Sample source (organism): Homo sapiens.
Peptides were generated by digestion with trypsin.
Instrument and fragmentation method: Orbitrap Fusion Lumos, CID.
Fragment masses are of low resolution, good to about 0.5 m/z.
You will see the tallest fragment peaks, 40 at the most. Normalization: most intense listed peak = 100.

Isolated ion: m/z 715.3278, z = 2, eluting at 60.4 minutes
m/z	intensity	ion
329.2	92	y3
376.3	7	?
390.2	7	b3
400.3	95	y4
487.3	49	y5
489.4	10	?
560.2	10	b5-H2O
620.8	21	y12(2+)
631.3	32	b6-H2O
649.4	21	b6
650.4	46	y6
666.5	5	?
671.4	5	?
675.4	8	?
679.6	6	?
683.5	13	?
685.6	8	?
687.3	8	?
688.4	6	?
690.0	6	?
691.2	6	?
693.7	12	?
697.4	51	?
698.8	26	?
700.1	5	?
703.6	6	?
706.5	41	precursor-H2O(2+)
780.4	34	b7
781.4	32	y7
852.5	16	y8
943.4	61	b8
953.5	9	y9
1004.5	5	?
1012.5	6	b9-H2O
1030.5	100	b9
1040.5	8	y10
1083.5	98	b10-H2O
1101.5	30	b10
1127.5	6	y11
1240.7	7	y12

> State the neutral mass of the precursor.
Subtract 1.00728 from the m/z and multiply the result by 2: 1428.641 Da.

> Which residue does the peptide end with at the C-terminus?
That is arginine (R).

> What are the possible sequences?
[+42.0106]-M[+15.9949]LSSTAMYSAPGR - very strong

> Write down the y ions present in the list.
y3, y4, y5, y6, y7, y8, y9, y10, y11 and y12.